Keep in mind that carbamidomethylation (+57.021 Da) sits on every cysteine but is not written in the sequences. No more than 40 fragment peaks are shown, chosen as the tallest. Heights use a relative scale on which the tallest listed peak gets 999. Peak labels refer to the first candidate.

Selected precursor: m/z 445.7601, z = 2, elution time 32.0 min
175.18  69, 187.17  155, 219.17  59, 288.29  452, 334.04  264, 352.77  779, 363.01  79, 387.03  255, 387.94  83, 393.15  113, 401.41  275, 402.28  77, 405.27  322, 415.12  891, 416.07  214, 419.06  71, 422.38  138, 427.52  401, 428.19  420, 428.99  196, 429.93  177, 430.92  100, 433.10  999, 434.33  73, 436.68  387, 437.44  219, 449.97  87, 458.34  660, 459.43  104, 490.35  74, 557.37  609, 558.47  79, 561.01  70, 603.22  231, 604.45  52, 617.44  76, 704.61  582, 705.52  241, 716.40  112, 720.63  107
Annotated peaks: y1 +R = 175.18 | y2 +L = 288.29 | y3 +I = 401.41 | y4 +G = 458.34 | y5 +V = 557.37 | y6 +F = 704.61 | y6(2+) = 352.77 | b2 +AD = 187.17 | b3 +F = 334.04 | b4 +V = 433.10 | b5 +G = 490.35 | b6 +I = 603.22 | b7 +L = 716.40 | b4-H2O = 415.12 | parent-H2O(2+) = 436.68 | y3 13C = 402.28 | b4-H2O 13C = 416.07 | y4 13C = 459.43 | y5 13C = 558.47 | y6 13C = 705.52
Rank 1: ADFVGILR (confidence 99%)
Modified residues: none | Molecular formula: C41H67N11O11 | Monoisotopic mass: 889.5022 Da | Precursor mass error: +3.9 ppm | Bond coverage: 6 of 7 | Observed mass: 889.506 Da | Order taken from the database: A1-D2

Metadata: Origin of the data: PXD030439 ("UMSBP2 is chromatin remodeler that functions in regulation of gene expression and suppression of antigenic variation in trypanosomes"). Taxonomy: Trypanosoma brucei. Sample details: material: cell lysate; treatment: affinity pull-down with TbUMSBP2 bait; extract: high-salt eluate, SDS-PAGE gel band, tryptic digest. Proteins were proteolysed with trypsin. The spectra come from LTQ Orbitrap, and fragmentation was by CID. The fragment scans are low resolution (about ±0.5 m/z).